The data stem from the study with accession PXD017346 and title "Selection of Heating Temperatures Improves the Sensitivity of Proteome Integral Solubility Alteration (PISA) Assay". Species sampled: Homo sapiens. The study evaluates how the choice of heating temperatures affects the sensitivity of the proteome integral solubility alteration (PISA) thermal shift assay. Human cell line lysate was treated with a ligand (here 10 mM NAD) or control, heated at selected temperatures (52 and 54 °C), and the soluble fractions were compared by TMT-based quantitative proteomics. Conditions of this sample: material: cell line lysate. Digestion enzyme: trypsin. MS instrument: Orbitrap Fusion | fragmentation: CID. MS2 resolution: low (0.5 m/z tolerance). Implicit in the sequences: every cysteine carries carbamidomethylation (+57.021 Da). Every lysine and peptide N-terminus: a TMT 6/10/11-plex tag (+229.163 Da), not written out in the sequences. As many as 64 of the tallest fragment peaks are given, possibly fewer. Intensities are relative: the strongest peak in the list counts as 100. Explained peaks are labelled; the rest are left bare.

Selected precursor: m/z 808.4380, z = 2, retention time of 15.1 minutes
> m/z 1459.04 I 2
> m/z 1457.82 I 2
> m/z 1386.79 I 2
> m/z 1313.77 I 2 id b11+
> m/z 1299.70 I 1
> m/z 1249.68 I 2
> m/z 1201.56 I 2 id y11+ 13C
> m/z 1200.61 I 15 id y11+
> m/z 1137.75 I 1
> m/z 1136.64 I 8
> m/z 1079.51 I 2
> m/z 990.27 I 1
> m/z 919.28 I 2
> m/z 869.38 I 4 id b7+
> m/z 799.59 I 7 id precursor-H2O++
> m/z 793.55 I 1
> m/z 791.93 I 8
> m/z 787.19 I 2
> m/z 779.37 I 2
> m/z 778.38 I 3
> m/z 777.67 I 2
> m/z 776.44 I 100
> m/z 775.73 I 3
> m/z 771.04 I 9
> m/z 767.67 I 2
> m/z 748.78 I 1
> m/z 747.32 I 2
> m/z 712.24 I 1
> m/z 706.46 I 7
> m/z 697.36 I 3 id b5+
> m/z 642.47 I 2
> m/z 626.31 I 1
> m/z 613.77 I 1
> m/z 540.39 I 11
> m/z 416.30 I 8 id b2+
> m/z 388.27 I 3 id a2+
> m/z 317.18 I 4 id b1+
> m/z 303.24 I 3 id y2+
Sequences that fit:
- SVPLATAPM(ox)AEQR 0.99
Mods: oxidation on M9 | Elemental formula: C66[13C]4H119N18[15N]O22S | Bonds covered: 5 of 12 | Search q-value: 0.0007 | Source protein: Coatomer subunit gamma-1 (COPG1, Q9Y678) | Location: 578-590 | Species: Homo sapiens | Observed mass: 1614.861 Da